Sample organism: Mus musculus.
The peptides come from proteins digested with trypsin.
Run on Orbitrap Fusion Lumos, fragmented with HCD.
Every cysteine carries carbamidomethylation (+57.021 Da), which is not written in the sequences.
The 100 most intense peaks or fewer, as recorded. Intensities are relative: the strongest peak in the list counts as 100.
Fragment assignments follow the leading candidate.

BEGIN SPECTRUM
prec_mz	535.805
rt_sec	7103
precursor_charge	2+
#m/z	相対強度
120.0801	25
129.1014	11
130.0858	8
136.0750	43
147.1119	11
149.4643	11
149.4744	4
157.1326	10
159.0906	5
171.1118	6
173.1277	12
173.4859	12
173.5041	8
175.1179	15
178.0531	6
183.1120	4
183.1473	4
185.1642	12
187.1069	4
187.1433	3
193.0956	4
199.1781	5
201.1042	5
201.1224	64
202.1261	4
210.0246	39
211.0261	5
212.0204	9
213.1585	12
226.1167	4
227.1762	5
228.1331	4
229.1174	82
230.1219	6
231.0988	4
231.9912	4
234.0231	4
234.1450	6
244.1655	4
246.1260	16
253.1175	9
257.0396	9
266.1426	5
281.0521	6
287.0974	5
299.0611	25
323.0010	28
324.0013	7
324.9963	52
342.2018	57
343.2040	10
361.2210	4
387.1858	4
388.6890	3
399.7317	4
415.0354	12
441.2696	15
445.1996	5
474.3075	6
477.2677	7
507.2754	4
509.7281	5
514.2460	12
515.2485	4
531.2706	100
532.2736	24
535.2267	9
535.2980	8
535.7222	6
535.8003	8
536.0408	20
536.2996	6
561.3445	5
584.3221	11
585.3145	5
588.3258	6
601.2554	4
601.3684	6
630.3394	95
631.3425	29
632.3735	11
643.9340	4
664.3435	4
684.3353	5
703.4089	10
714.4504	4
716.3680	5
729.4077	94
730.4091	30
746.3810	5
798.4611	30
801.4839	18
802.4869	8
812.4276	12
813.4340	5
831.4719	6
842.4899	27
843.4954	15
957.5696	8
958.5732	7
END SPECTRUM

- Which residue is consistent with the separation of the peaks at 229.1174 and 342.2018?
  The gap equals 113.0844 and corresponds to leucine or isoleucine (L/I), which has a residue mass of 113.0841.

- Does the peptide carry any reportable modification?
  No reportable modification.

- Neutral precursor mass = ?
  In daltons, 1069.595, from (m/z − 1.00728) × 2.

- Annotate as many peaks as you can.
  * 531.2706 = y4
* 630.3394 = y5
* 729.4077 = y6
* 229.1174 = b2
* 201.1224 = a2
* 342.2018 = b3
* 730.4091 = y6 13C
* 631.3425 = y5 13C
* 842.4899 = y7
* 532.2736 = y4 13C
* 441.2696 = b4
* 843.4954 = y7 13C
* 175.1179 = y1
* 185.1642 = int. LV-CO
* 514.2460 = y4-NH3
* 213.1585 = int. LV
* 343.2040 = b3 13C
* 535.8003 = prec++
* 536.2996 = prec++ 13C
* 230.1219 = b2 13C
* 199.1781 = int. LL-CO
* 227.1762 = int. LL
* 266.1426 = y4++
* 515.2485 = y4-NH3 13C
* 202.1261 = a2 13C

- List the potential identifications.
  DLLVVPMQR
Confidence in the match: firm, 99%

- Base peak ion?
  The m/z 531.2706 peak is y4, meaning the last 4 residues (PMQR), charge 1+.